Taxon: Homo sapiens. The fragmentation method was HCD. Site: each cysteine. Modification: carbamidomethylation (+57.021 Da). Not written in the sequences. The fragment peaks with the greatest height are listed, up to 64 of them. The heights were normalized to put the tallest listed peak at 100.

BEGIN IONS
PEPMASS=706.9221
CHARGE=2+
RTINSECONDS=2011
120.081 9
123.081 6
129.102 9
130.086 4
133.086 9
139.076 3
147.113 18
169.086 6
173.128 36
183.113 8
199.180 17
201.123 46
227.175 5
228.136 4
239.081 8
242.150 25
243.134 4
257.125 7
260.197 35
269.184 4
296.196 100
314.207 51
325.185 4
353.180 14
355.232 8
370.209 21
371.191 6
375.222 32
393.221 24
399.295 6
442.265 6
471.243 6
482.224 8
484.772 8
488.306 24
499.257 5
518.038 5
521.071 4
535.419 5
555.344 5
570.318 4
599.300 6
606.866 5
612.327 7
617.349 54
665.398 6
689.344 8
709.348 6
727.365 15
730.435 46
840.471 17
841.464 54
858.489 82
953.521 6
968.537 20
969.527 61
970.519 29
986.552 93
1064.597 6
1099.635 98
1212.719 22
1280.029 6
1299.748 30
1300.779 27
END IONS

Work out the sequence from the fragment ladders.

The precursor sits at m/z 706.9221 with charge 2+, so the neutral mass is 1411.830 Da.

The y ions, taken from the C-terminus, build up from water plus a proton (19.018):
y1 147.113: +128.095 = K
y2 260.197: +113.084 = L/I
y3 375.222: +115.025 = D
y4 488.306: +113.084 = L/I
y5 617.349: +129.043 = E
y6 730.435: +113.086 = L/I
y7 858.489: +128.054 = Q
y8 986.552: +128.063 = Q
y9 1099.635: +113.083 = L/I
y10 1212.719: +113.084 = L/I
y11 1299.748: +87.029 = S
What remains between the final y ion and the whole peptide (MH+)? 113.09 = L/I

b series, N-terminal residue first, counted from a proton (1.007):
b2 201.123: +200.116 = a gap that could be L/I + S, or T + V
b3 314.207: +113.084 = L/I
b5 555.344: +241.137 = a gap that could be L/I + Q

The peptide ISILQQIELDLK is the match, with a theoretical mass of 1411.829 Da. These steps cannot tell L from I.

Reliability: near certain
Identified fragments: {"y1": 147.113, "y2": 260.197, "y3": 375.222, "y4": 488.306, "y5": 617.349, "y6": 730.435, "y7": 858.489, "y8": 986.552, "y9": 1099.635, "y10": 1212.719, "y10 2+": 606.866, "y11": 1299.748, "b2": 201.123, "b3": 314.207, "b5": 555.344, "y1-H2O": 129.102, "y1-NH3": 130.086, "y7-NH3": 841.464, "y8-H2O": 968.537, "y8-NH3": 969.527, "y8-H2O 2+": 484.772, "b2-H2O": 183.113, "b3-H2O": 296.196, "b6-H2O": 665.398, "a2": 173.128, "internal-IL-CO": 199.180, "internal-IL": 227.175, "internal-LQ": 242.150, "internal-IE": 243.134, "internal-QQ": 257.125, "internal-QIE-H2O": 353.180, "internal-ILQ": 355.232, "internal-LQQ": 370.209, "internal-QIE": 371.191, "internal-SILQ": 442.265, "internal-IELD": 471.243}